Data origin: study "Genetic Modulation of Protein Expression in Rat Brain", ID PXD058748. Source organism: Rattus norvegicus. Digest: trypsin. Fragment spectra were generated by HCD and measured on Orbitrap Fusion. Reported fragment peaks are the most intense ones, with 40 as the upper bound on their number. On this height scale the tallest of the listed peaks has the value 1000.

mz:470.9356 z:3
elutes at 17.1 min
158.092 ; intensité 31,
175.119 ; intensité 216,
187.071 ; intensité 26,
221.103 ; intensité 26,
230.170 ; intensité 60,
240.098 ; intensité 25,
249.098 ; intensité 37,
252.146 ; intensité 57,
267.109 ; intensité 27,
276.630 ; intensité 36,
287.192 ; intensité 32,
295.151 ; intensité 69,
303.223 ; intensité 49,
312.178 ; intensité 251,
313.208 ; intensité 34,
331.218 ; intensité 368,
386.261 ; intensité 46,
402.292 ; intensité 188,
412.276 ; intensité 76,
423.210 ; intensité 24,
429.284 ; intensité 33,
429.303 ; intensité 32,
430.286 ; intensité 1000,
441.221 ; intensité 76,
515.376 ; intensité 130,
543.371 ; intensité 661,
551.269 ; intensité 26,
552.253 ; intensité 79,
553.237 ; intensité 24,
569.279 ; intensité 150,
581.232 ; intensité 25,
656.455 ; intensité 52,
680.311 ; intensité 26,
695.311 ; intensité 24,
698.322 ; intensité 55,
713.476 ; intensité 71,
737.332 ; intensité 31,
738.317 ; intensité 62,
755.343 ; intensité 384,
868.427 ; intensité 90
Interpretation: (tmt)-TVIIGEQEHR (confidence 99%)
Mods: a TMT 6/10/11-plex tag on the N-terminus | Chemical formula: C58[13C]4H104N17[15N]O19 | Precursor mass error: +1.4 ppm | Matched intensity: 92% | Bond coverage: 9 of 9 | Species: Rattus norvegicus
Marked peaks: 158.092: y1-NH3+ | 175.119: y1+ | 187.071: int. GE | 230.170: whole tag | 249.098: int. EH-H2O | 267.109: int. EH | 276.630: y4-NH3++ | 295.151: y2-NH3+ | 303.223: a1+ | 312.178: y2+ | 331.218: b1+ | 402.292: a2+ | 412.276: b2-H2O+ | 423.210: y3-H2O+ | 430.286: b2+ | 441.221: y3+ | 515.376: a3+ | 543.371: b3+ | 551.269: y4-H2O+ | 552.253: y4-NH3+ | 569.279: y4+ | 656.455: b4+ | 680.311: y5-H2O+ | 698.322: y5+ | 713.476: b5+ | 737.332: y6-H2O+ | 738.317: y6-NH3+ | 755.343: y6+ | 868.427: y7+